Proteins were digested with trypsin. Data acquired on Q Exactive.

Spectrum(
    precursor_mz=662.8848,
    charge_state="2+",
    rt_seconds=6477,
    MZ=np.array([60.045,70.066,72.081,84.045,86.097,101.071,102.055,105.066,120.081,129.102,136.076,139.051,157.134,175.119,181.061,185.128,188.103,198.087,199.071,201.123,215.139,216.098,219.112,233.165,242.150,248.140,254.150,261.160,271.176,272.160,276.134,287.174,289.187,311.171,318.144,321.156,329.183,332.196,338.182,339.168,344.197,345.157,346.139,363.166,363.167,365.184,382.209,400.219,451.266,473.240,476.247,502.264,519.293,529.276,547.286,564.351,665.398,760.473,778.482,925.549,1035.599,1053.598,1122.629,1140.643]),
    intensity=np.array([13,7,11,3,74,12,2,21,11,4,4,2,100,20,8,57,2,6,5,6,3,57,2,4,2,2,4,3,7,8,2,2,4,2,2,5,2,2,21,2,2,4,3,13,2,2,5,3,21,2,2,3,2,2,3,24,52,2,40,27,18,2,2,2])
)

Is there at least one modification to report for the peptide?
No modifications to list.

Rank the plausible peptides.
ALSQFLTLIYR
Estimated confidence: 0.99

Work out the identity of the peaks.
157.134 [a2+], 86.097 [L/I immonium], 185.128 [b2+], 216.098 [internal SQ], 665.398 [y5+], 778.482 [y6+], 925.549 [y7+], 564.351 [y4+], 338.182 [y2+], 451.266 [y3+], 175.119 [y1+], 1035.599 [y8-H2O+], 60.045 [S immonium], 363.166 [internal SQF], 101.071 [Q immonium], 120.081 [F immonium], 272.160 [b3+], 198.087 [internal SQ-H2O], 201.123 [internal LS], 382.209 [b4-H2O+], 321.156 [y2-NH3+], 254.150 [b3-H2O+], 136.076 [Y immonium], 345.157 [internal SQF-H2O], 233.165 [internal FL-CO], 84.045 [Q-NH3 immonium], 261.160 [internal FL], 547.286 [b5+], 400.219 [b4+], 215.139 [internal LT], 311.171 [internal LSQ-H2O], 276.134 [internal QF], 476.247 [internal LSQF], 248.140 [internal QF-CO], 1122.629 [y9-H2O+], 529.276 [b5-H2O+], 519.293 [a5+], 1140.643 [y9+], 188.103 [internal SQ-CO], 329.183 [internal LSQ], 760.473 [y6-H2O+]